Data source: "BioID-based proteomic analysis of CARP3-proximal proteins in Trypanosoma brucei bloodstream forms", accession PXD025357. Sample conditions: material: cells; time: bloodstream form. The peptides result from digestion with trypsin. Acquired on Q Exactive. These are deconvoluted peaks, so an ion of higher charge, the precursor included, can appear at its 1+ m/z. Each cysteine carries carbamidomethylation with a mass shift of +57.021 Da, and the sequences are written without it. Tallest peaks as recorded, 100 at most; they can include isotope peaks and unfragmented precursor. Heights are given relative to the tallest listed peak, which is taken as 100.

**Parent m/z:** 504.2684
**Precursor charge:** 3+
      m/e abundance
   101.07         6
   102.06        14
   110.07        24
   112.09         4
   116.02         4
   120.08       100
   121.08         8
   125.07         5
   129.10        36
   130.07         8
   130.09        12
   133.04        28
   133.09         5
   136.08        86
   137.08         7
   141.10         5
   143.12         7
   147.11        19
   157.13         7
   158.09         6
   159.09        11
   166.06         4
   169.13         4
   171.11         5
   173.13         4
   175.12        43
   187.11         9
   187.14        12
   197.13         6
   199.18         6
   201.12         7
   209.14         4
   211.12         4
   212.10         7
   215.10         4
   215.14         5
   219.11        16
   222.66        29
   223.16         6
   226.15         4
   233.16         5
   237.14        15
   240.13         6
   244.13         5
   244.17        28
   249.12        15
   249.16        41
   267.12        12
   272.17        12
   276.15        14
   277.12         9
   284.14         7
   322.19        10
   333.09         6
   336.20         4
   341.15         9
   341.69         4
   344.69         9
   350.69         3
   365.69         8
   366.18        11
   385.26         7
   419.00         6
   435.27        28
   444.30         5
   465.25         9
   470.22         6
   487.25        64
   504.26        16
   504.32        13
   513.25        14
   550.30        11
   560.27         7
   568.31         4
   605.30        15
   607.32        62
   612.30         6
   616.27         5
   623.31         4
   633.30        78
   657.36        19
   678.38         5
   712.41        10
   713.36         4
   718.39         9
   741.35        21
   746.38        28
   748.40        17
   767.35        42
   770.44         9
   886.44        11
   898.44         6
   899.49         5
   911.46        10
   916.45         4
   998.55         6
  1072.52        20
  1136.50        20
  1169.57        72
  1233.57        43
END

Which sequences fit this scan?
FEVHVEIGLPNEK
Confidence: confident, 99%
Other candidates: none found

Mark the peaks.
120.08	immonium F
487.25	y4
129.10	y1-H2O
110.07	immonium H
741.35	b6
147.11	y1
657.36	y6
249.12	a2
276.15	y2
513.25	b4
102.06	immonium E
130.09	y1-NH3
366.18	internal-EVH
911.46	b8
277.12	b2
341.15	internal-PNE
465.25	internal-EVHV
770.44	y7
130.07	y2-NH3^2
121.08	immonium F iso1
612.30	b5
470.22	y4-NH3
998.55	y9
899.49	y8
244.13	y4^2
568.31	y10^2
336.20	internal-VHV
713.36	a6

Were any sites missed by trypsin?
Count: 0.